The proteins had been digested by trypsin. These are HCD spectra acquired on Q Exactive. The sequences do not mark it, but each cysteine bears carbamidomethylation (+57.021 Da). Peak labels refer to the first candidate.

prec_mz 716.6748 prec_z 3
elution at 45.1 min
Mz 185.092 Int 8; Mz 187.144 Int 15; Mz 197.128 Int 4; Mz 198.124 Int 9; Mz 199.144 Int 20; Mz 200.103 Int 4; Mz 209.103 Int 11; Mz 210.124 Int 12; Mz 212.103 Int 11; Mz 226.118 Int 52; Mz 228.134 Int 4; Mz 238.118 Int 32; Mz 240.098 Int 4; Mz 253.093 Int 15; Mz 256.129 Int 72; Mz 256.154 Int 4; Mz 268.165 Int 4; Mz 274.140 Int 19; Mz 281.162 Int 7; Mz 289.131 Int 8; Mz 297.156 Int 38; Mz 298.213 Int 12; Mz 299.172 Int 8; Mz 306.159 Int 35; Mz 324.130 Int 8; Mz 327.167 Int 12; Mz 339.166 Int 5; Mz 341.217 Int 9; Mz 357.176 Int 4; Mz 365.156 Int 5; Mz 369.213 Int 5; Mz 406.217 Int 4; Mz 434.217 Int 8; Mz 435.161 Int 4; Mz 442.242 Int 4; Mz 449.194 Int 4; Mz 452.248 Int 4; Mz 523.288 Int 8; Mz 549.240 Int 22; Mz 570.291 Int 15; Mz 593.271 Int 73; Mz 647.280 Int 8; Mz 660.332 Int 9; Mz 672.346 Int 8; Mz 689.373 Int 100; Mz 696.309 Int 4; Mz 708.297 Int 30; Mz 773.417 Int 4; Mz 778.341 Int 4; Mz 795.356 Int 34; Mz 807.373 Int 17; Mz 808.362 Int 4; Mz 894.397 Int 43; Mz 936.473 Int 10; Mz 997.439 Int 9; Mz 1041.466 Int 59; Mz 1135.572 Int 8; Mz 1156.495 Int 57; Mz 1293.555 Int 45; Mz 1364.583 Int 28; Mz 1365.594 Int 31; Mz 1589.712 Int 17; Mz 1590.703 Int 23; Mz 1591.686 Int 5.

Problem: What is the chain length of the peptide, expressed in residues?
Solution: The peptide has 20 residues.

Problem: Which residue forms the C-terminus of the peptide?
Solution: R, that is, arginine.

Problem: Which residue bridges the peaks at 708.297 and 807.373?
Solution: A residue mass of 99.068, that of valine (V), matches the observed gap of 99.076.

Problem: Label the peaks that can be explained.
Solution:
593.271 y5
256.129 b3-H2O
1041.466 y9
1156.495 y10
226.118 internal-PQ
1293.555 y11
894.397 y8
297.156 internal-PQA
306.159 y2
795.356 y14^2
1365.594 y12 13C
708.297 y6
1364.583 y12
1590.703 y14 13C
549.240 internal-PQAHD
274.140 b3
1589.712 y14
807.373 y7
253.093 internal-HD
327.167 b4-H2O
209.103 internal-AH
198.124 internal-PQ-CO
647.280 y11^2
324.130 internal-AHD
289.131 y2-NH3
434.217 internal-PQAH
200.103 internal-QA
696.309 internal-PQAHDF

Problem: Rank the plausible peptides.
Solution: ATTATLPQAHDFSVDSAEMR (very high, 99%)
Likely interfering peptide: VVVAQYLNNADVK (2+, m/z 716.90): b2 199.144, b3 298.213, y6 660.332, y7 773.417, y8 936.473, y10 1135.572